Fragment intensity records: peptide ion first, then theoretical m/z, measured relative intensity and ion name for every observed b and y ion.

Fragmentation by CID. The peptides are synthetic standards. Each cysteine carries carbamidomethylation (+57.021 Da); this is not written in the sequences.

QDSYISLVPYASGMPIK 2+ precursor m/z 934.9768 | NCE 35
331.125 9 b3
357.250 30 y3
482.252 6 y9^2
488.290 7 y4
494.188 23 b4
545.312 17 y5
588.328 9 y11^2
607.272 52 b5
631.844 14 y12^2
632.344 36 y6
688.386 8 y13^2
694.304 32 b6
703.381 33 y7
807.388 68 b7
813.434 16 y15^2
866.444 25 y8
906.457 290 b8
963.497 999 y9
1003.509 9 b9
1062.565 314 y10
1166.573 35 b10
1175.649 82 y11
1237.610 41 b11
1262.681 262 y12
1324.642 8 b12
1375.765 56 y13
1381.663 7 b13
1512.704 25 b14
1538.829 9 y14
1609.757 5 b15
1625.861 8 y15
1722.841 14 b16
1740.888 4 y16

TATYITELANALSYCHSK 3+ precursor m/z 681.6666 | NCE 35
234.145 5 y2
266.121 1 y4^2
274.140 16 b3
371.204 6 y3
391.169 31 y6^2
437.203 16 b4
447.711 10 y7^2
483.229 8 y8^2
531.234 26 y4
540.251 32 y9^2
550.287 36 b5
575.769 29 y10^2
632.311 62 y11^2
651.335 24 b6
694.298 21 y5
696.832 88 y12^2
747.356 503 y13^2
780.377 7 b7
781.330 55 y6
803.898 496 y14^2
885.430 420 y15^2
893.461 5 b8
894.414 24 y7
905.427 3 b16^2
935.954 999 y16^2
948.943 5 b17^2
964.499 6 b9
965.451 9 y8
971.472 26 y17^2
1078.542 2 b10
1079.494 6 y9
1149.579 4 b11
1150.531 3 y10
1262.663 1 b12
1263.615 1 y11
1349.695 1 b13

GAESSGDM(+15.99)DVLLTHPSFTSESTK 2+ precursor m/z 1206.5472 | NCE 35
432.173 6 b5
464.235 11 y4
489.194 3 b6
551.267 32 y5
604.221 22 b7
611.291 4 y11^2
652.315 52 y6
667.833 6 y12^2
715.317 4 b14^2
724.375 2 y13^2
751.256 12 b8
799.383 36 y7
807.359 3 b16^2
831.423 11 y15^2
866.283 70 b9
886.415 74 y8
904.940 128 y16^2
931.417 15 b18^2
962.454 14 y17^2
965.352 116 b10
983.468 999 y9
990.965 57 y18^2
1034.481 57 y19^2
1039.455 8 b20^2
1077.997 272 y20^2
1078.436 272 b11
1082.971 12 b21^2
1120.527 370 y10
1133.494 52 b22^2
1142.518 80 y21^2
1178.036 14 y22^2
1191.520 41 b12
1221.575 295 y11
1292.568 57 b13
1334.659 272 y12
1429.626 417 b14
1447.743 260 y13
1526.679 8 b15
1546.811 206 y14
1613.711 15 b16
1661.838 37 y15
1760.780 32 b17
1808.874 58 y16
1861.827 25 b18
1923.900 4 y17
1948.859 6 b19
1980.922 10 y18

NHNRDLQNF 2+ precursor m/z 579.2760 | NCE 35
166.086 9 y1
252.109 120 b2
280.129 104 y2
319.144 5 b5^2
366.152 9 b3
375.686 22 b6^2
396.704 3 y6^2
408.188 35 y3
439.715 258 b7^2
453.725 8 y7^2
496.736 999 b8^2
521.272 28 y4
522.253 150 b4
522.255 150 y8^2
636.299 10 y5
637.280 77 b5
750.364 130 b6
792.400 40 y6
878.423 245 b7
906.443 194 y7
992.466 7 b8
1043.502 1 y8

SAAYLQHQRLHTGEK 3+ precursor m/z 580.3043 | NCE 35
230.114 60 b3
276.155 6 y2
286.145 1 y5^2
333.177 16 y3
393.177 31 b4
420.738 17 y7^2
434.225 27 y4
450.222 26 b8^2
484.767 76 y8^2
506.261 58 b5
528.273 545 b9^2
553.297 287 y9^2
571.283 999 y5
617.326 142 y10^2
634.320 13 b6
653.344 44 b11^2
673.868 316 y11^2
684.367 11 y6
703.868 6 b12^2
732.379 26 b13^2
755.400 302 y12^2
771.378 29 b7
790.918 903 y13^2
796.900 133 b14^2
826.437 49 y14^2
840.469 9 y7
899.437 15 b8
968.527 6 y8
1105.586 1 y9
1168.622 4 b10
1305.681 1 b11

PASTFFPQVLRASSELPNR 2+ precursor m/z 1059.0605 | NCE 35
357.177 11 b4
386.215 58 y3
499.299 487 y4
504.245 37 b5
515.275 2 y9^2
621.352 20 y11^2
628.341 31 y5
651.314 41 b6
658.362 7 b12^2
685.381 6 y12^2
715.373 51 y6
733.907 127 y13^2
745.394 7 b14^2
748.366 9 b7
802.405 77 y7
807.442 95 y14^2
866.457 19 b16^2
873.442 186 y8
876.425 38 b8
880.976 98 y15^2
914.983 42 b17^2
931.500 62 y16^2
972.005 34 b18^2
975.016 127 y17^2
975.493 127 b9
1029.544 58 y9
1088.578 15 b10
1142.628 19 y10
1241.696 27 y11
1244.679 119 b11
1315.716 40 b12
1369.755 16 y12
1402.748 54 b13
1466.807 60 y13
1489.780 38 b14
1613.876 17 y14
1618.822 999 b15
1731.906 368 b16
1760.944 6 y15
1828.959 7 b17
1943.002 201 b18

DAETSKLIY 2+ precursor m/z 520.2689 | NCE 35
182.081 321 y1
187.071 37 b2
295.165 61 y2
312.192 1 y5^2
316.114 54 b3
373.190 12 b7^2
408.249 13 y3
417.162 45 b4
427.237 47 y7^2
429.732 143 b8^2
462.755 6 y8^2
504.194 23 b5
536.344 26 y4
623.376 65 y5
632.289 30 b6
724.424 139 y6
745.373 186 b7
853.467 70 y7
858.457 999 b8
924.504 1 y8

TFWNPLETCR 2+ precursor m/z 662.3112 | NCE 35
249.123 129 b2
335.150 41 y2
339.666 1 y5^2
388.192 34 y6^2
435.203 123 b3
436.197 257 y3
445.213 12 y7^2
538.253 633 y8^2
549.246 323 b4
565.240 146 y4
611.787 32 y9^2
646.298 22 b5
678.324 47 y5
759.382 62 b6
775.377 999 y6
888.425 82 b7
889.420 463 y7
989.473 18 b8
1075.499 468 y8
1149.503 14 b9
1222.567 1 y9

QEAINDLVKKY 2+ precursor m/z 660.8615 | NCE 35
258.108 110 b2
310.176 579 y2
329.146 140 b3
383.229 14 y6^2
438.271 449 y3
440.250 85 y7^2
442.230 164 b4
496.792 141 y8^2
506.277 12 b9^2
532.311 319 y9^2
537.340 232 y4
556.273 115 b5
570.325 999 b10^2
596.832 94 y10^2
650.424 328 y5
671.299 78 b6
765.451 178 y6
784.384 53 b7
879.493 445 y7
883.452 197 b8
992.578 177 y8
1011.547 119 b9
1063.615 332 y9
1139.642 76 b10
1192.657 15 y10

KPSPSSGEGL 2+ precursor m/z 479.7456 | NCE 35
189.123 423 y2
226.155 323 b2
249.140 1 b5^2
313.187 179 b3
318.166 25 y3
321.166 1 b7^2
375.187 67 y4
385.688 55 b8^2
410.240 23 b4
414.198 273 b9^2
462.219 419 y5
497.272 130 b5
549.251 20 y6
584.304 174 b6
641.325 133 b7
646.304 252 y7
733.336 299 y8
770.368 999 b8
827.389 429 b9
830.389 12 y9

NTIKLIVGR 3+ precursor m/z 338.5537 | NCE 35
166.108 168 y3^2
175.119 34 y1
216.098 272 b2
222.650 97 y4^2
229.142 8 b4^2
232.140 398 y2
279.192 75 y5^2
285.684 25 b5^2
329.182 51 b3
331.209 832 y3
342.226 1 b6^2
343.240 18 y6^2
391.760 61 b7^2
399.782 999 y7^2
420.271 14 b8^2
444.293 104 y4
450.305 190 y8^2
457.277 31 b4
557.377 57 y5
570.361 141 b5
683.445 73 b6
685.472 4 y6
839.535 1 b8

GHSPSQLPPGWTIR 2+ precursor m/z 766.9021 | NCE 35
282.120 84 b3
288.203 3 y2
354.177 4 b7^2
379.172 7 b4
389.251 26 y3
413.732 22 y7^2
451.230 2 b9^2
466.204 4 b5
470.274 9 y8^2
534.303 10 y9^2
575.330 23 y4
577.819 19 y10^2
594.263 45 b6
623.304 4 b12^2
626.346 114 y11^2
632.352 27 y5
669.862 190 y12^2
707.347 434 b7
729.404 67 y6
738.391 111 y13^2
804.400 25 b8
826.457 999 y7
901.453 6 b9
939.541 122 y8
958.474 11 b10
1067.600 27 y9
1144.553 31 b11
1154.632 28 y10
1245.601 6 b12
1251.684 651 y11
1338.716 177 y12
1358.685 31 b13

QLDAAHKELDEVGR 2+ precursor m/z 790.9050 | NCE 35
232.140 36 y2
242.150 37 b2
331.209 225 y3
357.177 117 b3
409.206 76 y7^2
428.214 56 b4
447.227 53 b8^2
460.251 999 y4
473.254 87 y8^2
499.251 187 b5
541.783 466 y9^2
561.283 81 b10^2
575.278 223 y5
577.302 238 y10^2
612.820 915 y11^2
636.310 151 b6
670.334 276 y12^2
675.338 150 b12^2
688.362 354 y6
764.405 453 b7
817.405 598 y7
893.448 72 b8
945.500 646 y8
1006.532 76 b9
1082.559 525 y9
1121.559 354 b10
1153.596 200 y10
1224.633 202 y11
1250.601 45 b11
1339.660 108 y12
1349.670 15 b12
1406.691 31 b13

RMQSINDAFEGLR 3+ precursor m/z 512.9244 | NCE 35
173.116 13 y3^2
175.119 91 y1
208.607 10 b3^2
252.123 41 b4^2
288.149 90 b2
288.203 90 y2
308.665 116 b5^2
311.171 303 y5^2
345.224 530 y3
346.690 128 y6^2
365.687 92 b6^2
404.203 123 y7^2
416.207 143 b3
423.200 283 b7^2
458.719 877 b8^2
461.225 424 y8^2
474.267 722 y4
503.239 628 b4
532.253 530 b9^2
596.774 324 b10^2
616.324 350 b5
621.336 999 y5
625.285 117 b11^2
625.312 117 y11^2
681.827 148 b12^2
692.373 182 y6
730.366 83 b6
807.400 140 y7
845.393 102 b7
916.431 190 b8
921.442 256 y8
1249.563 3 b11
1249.617 3 y11